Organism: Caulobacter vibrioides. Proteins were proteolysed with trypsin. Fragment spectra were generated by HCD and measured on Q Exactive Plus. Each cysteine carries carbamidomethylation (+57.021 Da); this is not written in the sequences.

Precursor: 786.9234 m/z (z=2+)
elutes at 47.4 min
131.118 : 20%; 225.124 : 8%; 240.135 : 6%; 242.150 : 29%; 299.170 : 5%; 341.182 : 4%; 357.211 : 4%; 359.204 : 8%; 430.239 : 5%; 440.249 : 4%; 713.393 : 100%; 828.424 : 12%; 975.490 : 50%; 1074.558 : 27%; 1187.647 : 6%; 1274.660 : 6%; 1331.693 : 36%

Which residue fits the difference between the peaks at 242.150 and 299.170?
The peaks are 57.020 apart, matching glycine (G) with residue mass 57.021.

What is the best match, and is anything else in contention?
LQGSLVFDPVSAPSR, high, 99%

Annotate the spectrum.
y3: 359.204
y4: 430.239
y7: 713.393
y8: 828.424
y9: 975.490
y10: 1074.558
y11: 1187.647
y12: 1274.660
y13: 1331.693
b2: 242.150
b3: 299.170
b2-NH3: 225.124
internal GSLV: 357.211

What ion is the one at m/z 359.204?
The ion at m/z 359.204 is y3, corresponding to the last 3 residues (PSR), charge 1+.

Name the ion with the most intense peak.
You are looking at y7 at m/z 713.393, which corresponds to the last 7 residues (PVSAPSR), charge 1+.

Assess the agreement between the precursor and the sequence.
Against the calculated m/z of 786.9227, the error is +0.9 ppm.

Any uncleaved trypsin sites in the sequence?
None present.